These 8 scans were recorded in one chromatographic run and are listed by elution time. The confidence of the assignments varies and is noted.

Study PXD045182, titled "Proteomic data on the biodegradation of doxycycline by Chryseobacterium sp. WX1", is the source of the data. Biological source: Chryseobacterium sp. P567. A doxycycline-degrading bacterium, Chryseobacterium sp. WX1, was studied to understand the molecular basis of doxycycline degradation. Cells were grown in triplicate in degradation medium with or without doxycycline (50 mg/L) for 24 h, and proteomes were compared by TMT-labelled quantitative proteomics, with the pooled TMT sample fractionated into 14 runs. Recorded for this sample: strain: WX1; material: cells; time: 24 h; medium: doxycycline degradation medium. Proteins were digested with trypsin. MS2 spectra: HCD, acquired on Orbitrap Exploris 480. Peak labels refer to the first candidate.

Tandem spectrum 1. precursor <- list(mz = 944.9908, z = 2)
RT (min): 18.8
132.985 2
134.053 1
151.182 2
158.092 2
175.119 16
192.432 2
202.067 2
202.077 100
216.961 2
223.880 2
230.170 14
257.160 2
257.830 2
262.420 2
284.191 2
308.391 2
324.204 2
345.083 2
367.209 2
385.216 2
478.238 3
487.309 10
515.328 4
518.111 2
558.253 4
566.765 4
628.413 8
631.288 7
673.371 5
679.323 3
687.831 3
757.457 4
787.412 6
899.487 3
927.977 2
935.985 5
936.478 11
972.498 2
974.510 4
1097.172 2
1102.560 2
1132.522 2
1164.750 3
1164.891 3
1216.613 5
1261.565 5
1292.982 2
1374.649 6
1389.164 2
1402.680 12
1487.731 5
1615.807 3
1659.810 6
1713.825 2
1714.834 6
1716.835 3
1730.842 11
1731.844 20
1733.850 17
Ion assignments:
- 175.119: y1
- 515.328: y4
- 628.413: y5
- 757.457: y6
- 974.510: y8
- 1102.560: y9
- 1216.613: y10
- 1402.680: y12
- 487.309: b2
- 673.371: b4
- 787.412: b5
- 972.498: b7
- 1132.522: b8
- 566.765: b8++
- 1261.565: b9
- 631.288: b9++
- 1374.649: b10
- 687.831: b10++
- 1487.731: b11
- 1615.807: b12
- 158.092: y1-NH3
- 257.160: y2-NH3
- 385.216: y3-NH3
- 899.487: y7-H2O
- 478.238: b7-NH3++
- 558.253: b8-NH3++
- 679.323: b10-NH3++
- 935.985: parent-H2O++
- 936.478: parent-NH3++
- 230.170: cleaved tag
Leading candidate: [TMT6plex]-KEGENQGC[Carbamidomethyl]EIIQVR
How sure: low
Alternative assignments: K[TMT6plex]EGENQGC[Carbamidomethyl]EIIQVR, low

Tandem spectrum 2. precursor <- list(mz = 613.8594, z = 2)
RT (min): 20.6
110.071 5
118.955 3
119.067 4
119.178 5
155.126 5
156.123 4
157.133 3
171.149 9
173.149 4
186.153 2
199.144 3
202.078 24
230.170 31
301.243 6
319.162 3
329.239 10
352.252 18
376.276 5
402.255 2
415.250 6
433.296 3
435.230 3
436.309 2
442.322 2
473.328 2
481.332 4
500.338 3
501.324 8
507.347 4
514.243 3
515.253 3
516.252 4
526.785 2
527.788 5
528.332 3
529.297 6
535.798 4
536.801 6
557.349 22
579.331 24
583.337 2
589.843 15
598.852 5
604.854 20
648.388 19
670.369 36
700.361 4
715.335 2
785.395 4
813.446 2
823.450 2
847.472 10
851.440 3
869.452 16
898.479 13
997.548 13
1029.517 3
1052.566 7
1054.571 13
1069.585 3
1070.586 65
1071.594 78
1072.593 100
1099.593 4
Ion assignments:
- 376.276: y1
- 433.296: y2
- 648.388: y4
- 785.395: y5
- 898.479: y6
- 329.239: b1
- 442.322: b2
- 579.331: b3
- 851.440: b6
- 301.243: a1
- 823.450: a6
- 604.854: parent-H2O++
- 230.170: cleaved tag
Leading candidate: [TMT6plex]-VLDSQGK[TMT6plex] and a sodium ion in place of a proton (+21.982 Da), position not fixed by the fragments
How sure: low

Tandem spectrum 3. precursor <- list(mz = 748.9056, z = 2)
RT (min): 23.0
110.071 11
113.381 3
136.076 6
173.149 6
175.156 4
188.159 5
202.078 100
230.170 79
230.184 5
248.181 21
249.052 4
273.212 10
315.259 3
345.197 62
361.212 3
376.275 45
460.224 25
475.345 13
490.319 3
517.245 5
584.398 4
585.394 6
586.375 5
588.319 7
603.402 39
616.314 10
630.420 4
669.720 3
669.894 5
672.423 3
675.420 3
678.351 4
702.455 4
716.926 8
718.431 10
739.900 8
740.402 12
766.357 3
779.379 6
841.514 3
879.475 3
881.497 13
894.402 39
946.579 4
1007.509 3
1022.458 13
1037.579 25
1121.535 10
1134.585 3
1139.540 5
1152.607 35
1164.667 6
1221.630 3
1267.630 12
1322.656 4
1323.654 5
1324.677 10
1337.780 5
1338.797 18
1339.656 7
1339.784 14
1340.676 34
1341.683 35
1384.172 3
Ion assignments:
- 376.275: y1
- 475.345: y2
- 603.402: y3
- 718.431: y4
- 881.497: y5
- 1037.579: y7
- 1152.607: y8
- 345.197: b1
- 460.224: b2
- 517.245: b3
- 616.314: b4
- 779.379: b5
- 894.402: b6
- 1022.458: b7
- 1121.535: b8
- 585.394: y3-H2O
- 586.375: y3-NH3
- 1134.585: y8-H2O
- 588.319: a4
- 739.900: parent-H2O++
- 136.076: Y immonium
- 230.170: cleaved tag
- 740.402: parent-H2O++ isotope
Leading candidate: [TMT6plex]-N[Deamidated]N[Deamidated]GVYDQVK[TMT6plex]
How sure: very high
Precursor mass error: +2.8 ppm

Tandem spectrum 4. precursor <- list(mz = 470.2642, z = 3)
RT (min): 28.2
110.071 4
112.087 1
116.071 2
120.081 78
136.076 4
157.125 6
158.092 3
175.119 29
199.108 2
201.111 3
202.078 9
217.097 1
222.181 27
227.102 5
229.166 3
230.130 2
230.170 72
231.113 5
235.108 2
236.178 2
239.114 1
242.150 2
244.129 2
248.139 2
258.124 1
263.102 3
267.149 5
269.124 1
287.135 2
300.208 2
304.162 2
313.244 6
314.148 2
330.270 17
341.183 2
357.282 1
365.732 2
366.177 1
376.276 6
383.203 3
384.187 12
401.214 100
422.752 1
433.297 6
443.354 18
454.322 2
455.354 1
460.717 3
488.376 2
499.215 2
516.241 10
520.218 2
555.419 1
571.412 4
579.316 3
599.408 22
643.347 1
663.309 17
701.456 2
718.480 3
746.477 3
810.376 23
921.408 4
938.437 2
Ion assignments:
- 175.119: y1
- 304.162: y2
- 401.214: y3
- 201.111: y3++
- 516.241: y4
- 663.309: y5
- 810.376: y6
- 938.437: y7
- 236.178: b2++
- 599.408: b3
- 300.208: b3++
- 746.477: b4
- 158.092: y1-NH3
- 287.135: y2-NH3
- 383.203: y3-H2O
- 384.187: y3-NH3
- 499.215: y4-NH3
- 921.408: y7-NH3
- 460.717: y7-H2O++
- 454.322: b2-NH3
- 330.270: a1
- 443.354: a2
- 571.412: a3
- 718.480: a4
- 199.108: internal-PE-CO
- 227.102: internal-PE
- 235.108: internal-FD-CO
- 242.150: internal-LQ
- 263.102: internal-FD
- 112.087: R-NH3 immonium
- 120.081: F immonium
- 230.170: cleaved tag
Leading candidate: [TMT6plex]-KLQFFDPER
How sure: low
Alternative assignments: K[TMT6plex]LQFFDPER, low

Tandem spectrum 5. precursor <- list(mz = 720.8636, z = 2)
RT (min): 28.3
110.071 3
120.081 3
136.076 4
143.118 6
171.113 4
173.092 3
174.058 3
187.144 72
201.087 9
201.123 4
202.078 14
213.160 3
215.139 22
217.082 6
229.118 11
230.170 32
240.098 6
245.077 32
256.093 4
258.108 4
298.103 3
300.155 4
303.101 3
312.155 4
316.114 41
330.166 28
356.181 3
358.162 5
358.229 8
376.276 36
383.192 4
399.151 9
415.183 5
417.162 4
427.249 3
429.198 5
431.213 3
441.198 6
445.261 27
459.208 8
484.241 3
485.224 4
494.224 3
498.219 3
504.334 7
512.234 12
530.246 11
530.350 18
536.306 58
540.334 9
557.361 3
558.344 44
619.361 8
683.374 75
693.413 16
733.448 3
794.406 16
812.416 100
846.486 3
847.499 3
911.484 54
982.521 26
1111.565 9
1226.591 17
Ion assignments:
- 376.276: y1
- 536.306: y2
- 683.374: y3
- 812.416: y4
- 911.484: y5
- 982.521: y6
- 1111.565: y7
- 1226.591: y8
- 215.139: b2
- 330.166: b3
- 459.208: b4
- 530.246: b5
- 794.406: y4-H2O
- 312.155: b3-H2O
- 441.198: b4-H2O
- 512.234: b5-H2O
- 187.144: a2
- 431.213: a4
- 143.118: internal-AV-CO
- 171.113: internal-AV
- 173.092: internal-EA-CO
- 201.087: internal-EA
- 201.123: internal-LD-CO
- 217.082: internal-DE-CO
- 229.118: internal-LD
- 245.077: internal-DE
- 298.103: internal-DEA-H2O
- 300.155: internal-EAV
- 316.114: internal-DEA
- 358.162: internal-LDE
- 415.183: internal-DEAV
- 429.198: internal-LDEA
- 120.081: F immonium
- 230.170: cleaved tag
Leading candidate: TLDEAVEFC[Carbamidomethyl]K[TMT6plex]
How sure: very high
Precursor mass error: -3.0 ppm

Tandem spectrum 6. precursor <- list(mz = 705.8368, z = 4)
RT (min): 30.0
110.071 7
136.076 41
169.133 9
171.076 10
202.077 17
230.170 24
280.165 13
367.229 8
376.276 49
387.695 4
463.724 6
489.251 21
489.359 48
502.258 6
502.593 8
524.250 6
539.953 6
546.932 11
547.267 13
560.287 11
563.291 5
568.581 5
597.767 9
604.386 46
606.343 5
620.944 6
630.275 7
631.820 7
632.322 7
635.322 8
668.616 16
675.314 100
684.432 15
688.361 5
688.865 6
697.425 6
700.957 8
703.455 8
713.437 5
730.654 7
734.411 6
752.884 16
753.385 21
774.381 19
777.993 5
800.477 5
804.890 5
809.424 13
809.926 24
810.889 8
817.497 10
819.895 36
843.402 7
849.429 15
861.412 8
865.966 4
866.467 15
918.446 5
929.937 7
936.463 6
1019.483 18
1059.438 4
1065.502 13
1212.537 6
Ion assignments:
- 376.276: y1
- 489.359: y2
- 604.386: y3
- 703.455: y4
- 817.497: y5
- 819.895: y13++
- 929.937: y15++
- 489.251: b3
- 560.287: b4
- 675.314: b5
- 774.381: b6
- 861.412: b7
- 1019.483: b9
- 800.477: y5-NH3
- 810.889: y13-H2O++
- 843.402: b7-H2O
- 136.076: Y immonium
- 230.170: cleaved tag
Leading candidate: [TMT6plex]-SGDADVSTGYPGSIEGQDNVDIK[TMT6plex] with a calcium ion in place of two protons (+37.947 Da) (unlocalised)
How sure: high

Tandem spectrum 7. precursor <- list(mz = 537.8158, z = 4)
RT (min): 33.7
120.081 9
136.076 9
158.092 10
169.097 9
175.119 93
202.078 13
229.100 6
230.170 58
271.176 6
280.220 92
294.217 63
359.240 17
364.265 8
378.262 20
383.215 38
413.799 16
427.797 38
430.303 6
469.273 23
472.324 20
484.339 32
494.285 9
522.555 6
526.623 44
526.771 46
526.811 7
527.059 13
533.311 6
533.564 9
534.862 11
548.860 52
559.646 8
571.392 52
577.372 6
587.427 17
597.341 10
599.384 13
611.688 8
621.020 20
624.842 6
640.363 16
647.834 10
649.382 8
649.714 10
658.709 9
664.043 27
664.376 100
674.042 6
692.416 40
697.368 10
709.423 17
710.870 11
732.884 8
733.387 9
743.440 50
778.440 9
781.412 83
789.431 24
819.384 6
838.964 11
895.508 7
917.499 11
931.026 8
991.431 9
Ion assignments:
- 175.119: y1
- 359.240: y3
- 472.324: y4
- 571.392: y5
- 743.440: y7
- 526.771: y10++
- 647.834: y12++
- 697.368: y13++
- 732.884: y14++
- 781.412: y15++
- 587.427: b1
- 294.217: b1++
- 378.262: b3++
- 427.797: b4++
- 484.339: b5++
- 548.860: b6++
- 599.384: b7++
- 789.431: b11++
- 838.964: b12++
- 895.508: b13++
- 931.026: b14++
- 158.092: y1-NH3
- 271.176: y2-NH3
- 533.311: parent-H2O++++
- 533.564: parent-NH3++++
- 169.097: internal-PA
- 230.170: cleaved tag
- 733.387: y14++ isotope
Leading candidate: [TMT6plex]-K[TMT6plex]PAVLETADGDVIAIR with a sodium ion in place of a proton (+21.982 Da) (unlocalised)
How sure: high

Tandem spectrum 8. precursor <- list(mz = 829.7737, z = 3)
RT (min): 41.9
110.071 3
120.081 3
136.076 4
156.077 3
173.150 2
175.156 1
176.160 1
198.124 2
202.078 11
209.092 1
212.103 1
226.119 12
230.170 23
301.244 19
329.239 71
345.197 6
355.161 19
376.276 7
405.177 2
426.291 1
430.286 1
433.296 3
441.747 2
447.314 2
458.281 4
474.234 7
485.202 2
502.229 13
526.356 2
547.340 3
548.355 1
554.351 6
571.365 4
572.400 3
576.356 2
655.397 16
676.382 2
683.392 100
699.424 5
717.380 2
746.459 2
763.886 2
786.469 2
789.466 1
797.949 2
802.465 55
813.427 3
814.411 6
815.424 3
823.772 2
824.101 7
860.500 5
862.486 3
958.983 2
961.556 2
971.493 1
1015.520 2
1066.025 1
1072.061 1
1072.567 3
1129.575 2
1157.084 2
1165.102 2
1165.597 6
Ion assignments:
- 376.276: y1
- 433.296: y2
- 547.340: y3
- 676.382: y4
- 789.466: y5
- 860.500: y6
- 763.886: y12++
- 958.983: y15++
- 1015.520: y16++
- 1072.061: y17++
- 345.197: b1
- 458.281: b2
- 571.365: b3
- 699.424: b4
- 862.486: b5
- 961.556: b6
- 430.286: a2
- 823.772: parent-H2O+++
- 824.101: parent-NH3+++
- 136.076: Y immonium
- 230.170: cleaved tag
- 1072.567: y17++ isotope
Leading candidate: [TMT6plex]-DLLQYVTTNNVDALENGK[TMT6plex] plus a sodium ion in place of a proton (+21.982 Da), site not determined
How sure: low